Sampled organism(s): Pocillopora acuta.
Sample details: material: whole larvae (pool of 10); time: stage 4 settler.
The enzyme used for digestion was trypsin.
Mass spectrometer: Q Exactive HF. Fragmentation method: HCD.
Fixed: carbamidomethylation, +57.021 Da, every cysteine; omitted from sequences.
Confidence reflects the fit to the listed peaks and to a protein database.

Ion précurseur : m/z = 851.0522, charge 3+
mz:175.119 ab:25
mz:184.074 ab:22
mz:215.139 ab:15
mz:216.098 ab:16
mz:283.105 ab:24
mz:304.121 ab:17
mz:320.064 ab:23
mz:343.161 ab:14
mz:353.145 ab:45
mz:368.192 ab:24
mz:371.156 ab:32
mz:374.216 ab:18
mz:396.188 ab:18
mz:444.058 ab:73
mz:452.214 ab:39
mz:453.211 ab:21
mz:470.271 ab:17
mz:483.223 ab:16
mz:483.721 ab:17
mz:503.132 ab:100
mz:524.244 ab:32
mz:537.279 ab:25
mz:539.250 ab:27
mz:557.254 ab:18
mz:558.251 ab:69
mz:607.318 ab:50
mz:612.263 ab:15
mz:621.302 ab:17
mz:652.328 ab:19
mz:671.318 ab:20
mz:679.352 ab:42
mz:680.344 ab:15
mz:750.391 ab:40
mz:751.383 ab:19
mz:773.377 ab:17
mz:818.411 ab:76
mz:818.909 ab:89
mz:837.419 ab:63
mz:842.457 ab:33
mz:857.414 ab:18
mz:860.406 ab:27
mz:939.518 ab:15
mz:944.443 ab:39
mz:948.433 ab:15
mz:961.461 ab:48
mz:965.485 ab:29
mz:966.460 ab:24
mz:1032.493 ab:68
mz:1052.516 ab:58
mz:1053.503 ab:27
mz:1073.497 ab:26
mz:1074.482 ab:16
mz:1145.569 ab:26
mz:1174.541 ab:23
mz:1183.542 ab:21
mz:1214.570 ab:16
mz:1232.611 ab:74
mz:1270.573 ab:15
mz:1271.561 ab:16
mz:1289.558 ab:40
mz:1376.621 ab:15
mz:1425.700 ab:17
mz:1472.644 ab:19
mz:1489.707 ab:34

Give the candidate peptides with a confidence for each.
- SIHDAPPM[Oxidation]TLDSSMSQSAAAYAQR	very high

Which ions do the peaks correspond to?
y8 = 837.419 | y10 = 1052.516 | y6 = 679.352 | y7 = 750.391 | b5 = 524.244 | y9 = 965.485 | y1 = 175.119 | y4 = 537.279 | b4 = 453.211 | y11 = 1183.542 | y14 = 1472.644 | y3 = 374.216 | b9^2 = 483.721 | b6 = 621.302 | y12 = 1270.573 | b9-18 = 948.433

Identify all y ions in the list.
y1, y3, y4, y6, y7, y8, y9, y10, y11, y12 and y14.

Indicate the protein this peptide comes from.
SCP domain-containing protein (pdam_00015551, A0A3M6UHR5, Pocillopora damicornis), residues 220 to 243; number of other genes with the same peptide: 1.

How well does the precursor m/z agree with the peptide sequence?
Since the calculated m/z is 851.0566, the error works out to -5.1 ppm.

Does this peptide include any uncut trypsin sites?
Missed cleavages: none.